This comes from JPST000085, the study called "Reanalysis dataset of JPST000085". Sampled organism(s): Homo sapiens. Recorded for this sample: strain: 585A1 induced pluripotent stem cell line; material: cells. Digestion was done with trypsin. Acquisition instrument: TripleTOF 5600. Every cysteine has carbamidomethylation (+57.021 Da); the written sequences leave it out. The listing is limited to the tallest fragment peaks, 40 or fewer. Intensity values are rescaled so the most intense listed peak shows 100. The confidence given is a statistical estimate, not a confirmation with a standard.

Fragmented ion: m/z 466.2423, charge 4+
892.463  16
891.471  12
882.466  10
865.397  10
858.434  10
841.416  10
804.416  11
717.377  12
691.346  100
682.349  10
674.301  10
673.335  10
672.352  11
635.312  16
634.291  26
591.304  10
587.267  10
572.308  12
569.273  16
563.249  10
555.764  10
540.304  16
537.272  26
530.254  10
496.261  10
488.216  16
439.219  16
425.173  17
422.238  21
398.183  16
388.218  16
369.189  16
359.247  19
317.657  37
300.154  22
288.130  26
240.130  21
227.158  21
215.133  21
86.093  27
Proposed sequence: TWIEGLTGLSIGPDFQK
Certainty: confident, 99%
Modifications: none | Elemental formula: C86H132N20O26 | Theoretical neutral mass: 1860.9622 Da | Mass error: -11.8 ppm | Backbone bonds with an ion: 9 of 16 | Source protein: Calponin-2 (CNN2, Q99439) | Order not fixed by the main ion series: T1-W2, I3-E4, G5-G8, F15-K17
Annotated peaks:
y6+: 691.346
y5++: 317.657
b2+: 288.130
y4+: 537.272
int(IEG): 300.154
y3+: 422.238
int(PDFQ): 488.216
b5-H2O+: 569.273
y8+: 891.471
y7+: 804.416
b4+: 530.254
y6-H2O+: 673.335
y6-NH3+: 674.301
b6-H2O+: 682.349
b8+: 858.434